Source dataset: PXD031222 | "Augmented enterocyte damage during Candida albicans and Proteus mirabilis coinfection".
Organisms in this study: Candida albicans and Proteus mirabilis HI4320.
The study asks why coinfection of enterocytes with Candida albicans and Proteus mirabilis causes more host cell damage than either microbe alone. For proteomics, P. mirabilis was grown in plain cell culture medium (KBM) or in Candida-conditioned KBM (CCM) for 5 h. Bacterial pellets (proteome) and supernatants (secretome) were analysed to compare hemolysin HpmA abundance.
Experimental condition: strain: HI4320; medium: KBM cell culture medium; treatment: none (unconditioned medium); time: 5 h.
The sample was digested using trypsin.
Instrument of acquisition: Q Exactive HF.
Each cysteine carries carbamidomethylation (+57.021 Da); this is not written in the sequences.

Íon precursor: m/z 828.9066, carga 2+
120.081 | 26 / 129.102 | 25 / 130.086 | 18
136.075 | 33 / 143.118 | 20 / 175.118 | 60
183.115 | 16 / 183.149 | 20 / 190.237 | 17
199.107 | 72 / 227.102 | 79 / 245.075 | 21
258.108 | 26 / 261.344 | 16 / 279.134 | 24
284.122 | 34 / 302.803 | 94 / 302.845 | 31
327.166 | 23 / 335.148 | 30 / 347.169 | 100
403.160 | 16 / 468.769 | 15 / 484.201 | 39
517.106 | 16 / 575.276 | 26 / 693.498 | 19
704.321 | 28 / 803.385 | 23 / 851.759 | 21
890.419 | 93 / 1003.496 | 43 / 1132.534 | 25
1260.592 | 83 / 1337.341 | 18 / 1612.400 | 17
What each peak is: a2 at 143.12, y1 at 175.12, int EGA at 258.11, int PEG at 284.12, y3 at 347.17, int PEGAE at 484.20, y5 at 575.28, y6 at 704.32, y7 at 803.39, y8 at 890.42, y9 at 1003.50, y10 at 1132.53, y12 at 1260.59
Sequence: GLPEGAEISVELDGDR - 99%
Formula: C69H113N19O28; Calculated mass: 1655.8002 Da; Cleavages seen: 9 of 15; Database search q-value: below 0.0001; Neutral mass: 1655.799 Da